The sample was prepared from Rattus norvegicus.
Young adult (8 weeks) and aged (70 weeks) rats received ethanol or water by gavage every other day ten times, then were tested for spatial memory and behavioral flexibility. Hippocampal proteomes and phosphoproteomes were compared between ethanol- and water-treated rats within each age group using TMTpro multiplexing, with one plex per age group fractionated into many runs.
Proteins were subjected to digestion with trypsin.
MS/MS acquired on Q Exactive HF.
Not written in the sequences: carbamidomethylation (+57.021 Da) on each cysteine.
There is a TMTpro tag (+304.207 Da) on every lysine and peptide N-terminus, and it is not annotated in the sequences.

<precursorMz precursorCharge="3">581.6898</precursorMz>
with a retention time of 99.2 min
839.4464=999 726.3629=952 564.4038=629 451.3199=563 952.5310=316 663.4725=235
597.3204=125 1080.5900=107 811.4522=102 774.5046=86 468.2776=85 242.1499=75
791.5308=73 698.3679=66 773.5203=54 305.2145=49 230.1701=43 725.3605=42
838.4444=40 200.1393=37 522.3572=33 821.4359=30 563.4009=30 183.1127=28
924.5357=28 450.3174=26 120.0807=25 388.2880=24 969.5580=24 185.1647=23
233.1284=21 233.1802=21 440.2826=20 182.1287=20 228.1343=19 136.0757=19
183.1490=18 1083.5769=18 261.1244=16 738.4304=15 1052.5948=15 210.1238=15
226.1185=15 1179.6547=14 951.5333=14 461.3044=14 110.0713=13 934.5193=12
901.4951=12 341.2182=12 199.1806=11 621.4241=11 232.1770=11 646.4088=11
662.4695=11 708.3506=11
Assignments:
451.3199: y1
564.4038: y2
663.4725: y3
791.5308: y4
468.2776: b1
597.3204: b2
726.3629: b3
839.4464: b4
952.5310: b5
1080.5900: b6
1179.6547: b7
773.5203: y4-H2O
774.5046: y4-NH3
708.3506: b3-H2O
821.4359: b4-H2O
934.5193: b5-H2O
440.2826: a1
698.3679: a3
811.4522: a4
924.5357: a5
1052.5948: a6
200.1393: int(QV-CO)
228.1343: int(QV)
242.1499: int(LQ)
341.2182: int(LQV)
136.0757: immonium Y
305.2145: tag ion
Suggested sequence: YEELLQVIK 99%
Mods: only the fixed ones; Elemental formula: C69[13C]14H137N13[15N]4O22; Precursor error: +0.0 ppm; Cleavages seen: 8 of 8